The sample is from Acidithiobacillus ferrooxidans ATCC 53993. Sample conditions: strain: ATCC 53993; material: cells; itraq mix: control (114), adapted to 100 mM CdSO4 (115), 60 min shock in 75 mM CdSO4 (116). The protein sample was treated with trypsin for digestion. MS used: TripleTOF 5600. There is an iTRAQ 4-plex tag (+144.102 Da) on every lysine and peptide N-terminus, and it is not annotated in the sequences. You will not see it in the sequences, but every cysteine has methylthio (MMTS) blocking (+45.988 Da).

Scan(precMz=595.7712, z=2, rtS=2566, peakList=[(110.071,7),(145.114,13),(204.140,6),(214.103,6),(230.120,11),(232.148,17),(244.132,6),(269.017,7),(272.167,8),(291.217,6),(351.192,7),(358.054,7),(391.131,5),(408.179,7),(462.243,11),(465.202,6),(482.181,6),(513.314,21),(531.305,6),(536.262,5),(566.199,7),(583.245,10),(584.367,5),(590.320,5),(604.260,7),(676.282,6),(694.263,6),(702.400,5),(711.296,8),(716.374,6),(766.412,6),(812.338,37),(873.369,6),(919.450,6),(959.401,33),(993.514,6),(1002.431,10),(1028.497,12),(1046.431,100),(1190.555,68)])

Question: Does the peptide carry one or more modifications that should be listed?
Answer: No modification to report.

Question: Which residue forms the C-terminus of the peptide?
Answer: Arginine, symbol R.

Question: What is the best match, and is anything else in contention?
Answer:
1. SFTQTGCTR | confident, 99%

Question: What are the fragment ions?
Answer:
* 812.338 = y7
* 959.401 = y8
* 462.243 = b3-H2O
* 711.296 = y6
* 566.199 = y5-NH3
* 482.181 = y4
* 694.263 = y6-NH3

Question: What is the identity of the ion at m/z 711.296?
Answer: The annotation at m/z 711.296 is y6, which stands for the last 6 residues (QTGCTR), charge 1+.

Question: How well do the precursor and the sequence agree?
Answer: Error in ppm: -5.3 (calculated m/z 595.7744).

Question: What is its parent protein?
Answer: hydrogenase (acceptor) (DN052_04140, A0A2W1K625), residues 197 to 205.